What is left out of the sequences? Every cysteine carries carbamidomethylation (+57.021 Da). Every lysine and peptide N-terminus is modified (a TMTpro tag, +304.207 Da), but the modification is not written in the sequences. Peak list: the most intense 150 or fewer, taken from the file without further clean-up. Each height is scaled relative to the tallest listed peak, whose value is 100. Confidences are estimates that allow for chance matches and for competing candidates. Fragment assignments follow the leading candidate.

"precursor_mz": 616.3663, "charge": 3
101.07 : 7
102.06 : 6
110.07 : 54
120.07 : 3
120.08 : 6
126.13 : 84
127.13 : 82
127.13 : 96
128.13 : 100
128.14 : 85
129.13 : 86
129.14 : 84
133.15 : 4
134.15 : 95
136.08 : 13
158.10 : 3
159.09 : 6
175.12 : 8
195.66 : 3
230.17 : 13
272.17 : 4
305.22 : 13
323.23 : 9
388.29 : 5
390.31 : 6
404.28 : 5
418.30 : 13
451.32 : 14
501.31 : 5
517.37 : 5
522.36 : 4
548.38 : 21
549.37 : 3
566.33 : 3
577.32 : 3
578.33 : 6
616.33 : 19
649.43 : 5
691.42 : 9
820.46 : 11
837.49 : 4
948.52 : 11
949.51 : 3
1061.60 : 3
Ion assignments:
101.07: imm(Q)
102.06: imm(E)
110.07: imm(H)
126.13: reporter
127.13: reporter
127.13: reporter
128.13: reporter
128.14: reporter
129.13: reporter
129.14: reporter
133.15: reporter
134.15: reporter
305.22: intact tag
390.31: a1
418.30: b1
451.32: y1
548.38: y2
578.33: b2
649.43: y3
691.42: b3
820.46: b4
948.52: b5
1061.60: b6
Candidate: ICLEQLHTPK
Match confidence: confident
Next best: n/a
Chemical formula: C70[13C]14H141N17[15N]4O22S; Calculated monoisotopic mass: 1846.0632 Da; Share of listed intensity explained: 87%; Bonds covered: 9 of 9; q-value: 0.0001

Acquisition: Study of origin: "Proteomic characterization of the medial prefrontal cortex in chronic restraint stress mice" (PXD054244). Source species: Mus musculus. Sample conditions: material: medial prefrontal cortex. The peptides come from proteins digested with trypsin. The measurements were made on Orbitrap Fusion Lumos.